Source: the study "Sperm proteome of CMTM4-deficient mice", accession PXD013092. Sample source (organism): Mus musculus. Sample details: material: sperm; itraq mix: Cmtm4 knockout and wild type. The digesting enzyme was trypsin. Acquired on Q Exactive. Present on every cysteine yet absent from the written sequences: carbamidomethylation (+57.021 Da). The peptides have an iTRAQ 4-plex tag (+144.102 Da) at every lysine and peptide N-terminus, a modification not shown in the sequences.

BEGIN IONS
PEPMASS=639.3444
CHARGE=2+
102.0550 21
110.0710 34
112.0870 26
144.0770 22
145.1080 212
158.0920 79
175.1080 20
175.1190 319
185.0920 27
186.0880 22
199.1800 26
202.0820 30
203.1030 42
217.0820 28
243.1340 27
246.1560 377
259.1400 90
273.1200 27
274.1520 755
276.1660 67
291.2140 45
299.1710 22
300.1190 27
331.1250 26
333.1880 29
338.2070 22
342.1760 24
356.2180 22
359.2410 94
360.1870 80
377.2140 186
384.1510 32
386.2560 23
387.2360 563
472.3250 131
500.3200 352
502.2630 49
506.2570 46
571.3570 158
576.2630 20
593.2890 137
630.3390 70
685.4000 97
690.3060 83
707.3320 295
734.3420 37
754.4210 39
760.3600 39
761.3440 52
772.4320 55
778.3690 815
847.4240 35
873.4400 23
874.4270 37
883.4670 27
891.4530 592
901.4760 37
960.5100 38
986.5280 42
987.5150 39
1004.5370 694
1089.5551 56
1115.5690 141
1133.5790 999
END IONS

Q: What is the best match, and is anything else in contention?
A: ELLANSETTR - 0.99

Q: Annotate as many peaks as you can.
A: 778.3690 is y7+, 274.1520 is b1+, 1004.5370 is y9+, 891.4530 is y8+, 387.2360 is b2+, 246.1560 is a1+, 500.3200 is b3+, 175.1190 is y1+, 707.3320 is y6+, 145.1080 is tag ion, 377.2140 is y3+, 571.3570 is b4+, 593.2890 is y5+, 472.3250 is a3+, 685.4000 is b5+, 359.2410 is a2+, 259.1400 is y2-NH3+, 690.3060 is y6-NH3+, 360.1870 is y3-NH3+, 158.0920 is y1-NH3+, 630.3390 is precursor-H2O++, 276.1660 is y2+, 772.4320 is b6+, 761.3440 is y7-NH3+, 506.2570 is y4+, 203.1030 is internal TT, 986.5280 is y9-H2O+, 760.3600 is y7-H2O+, 754.4210 is b6-H2O+, 987.5150 is y9-NH3+, 901.4760 is b7+, 874.4270 is y8-NH3+, 202.0820 is internal NS, 217.0820 is internal SE, 883.4670 is b7-H2O+, 273.1200 is internal ANS, 185.0920 is internal TT-H2O, 331.1250 is internal NSE, 112.0870 is immonium R-NH3, 873.4400 is y8-H2O+, 299.1710 is internal LAN, 186.0880 is internal AN, 102.0550 is immonium E, 175.1080 is internal TT-CO, 576.2630 is y5-NH3+

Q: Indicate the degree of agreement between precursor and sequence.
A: By calculation the m/z is 639.3445, which means an error of -0.2 ppm.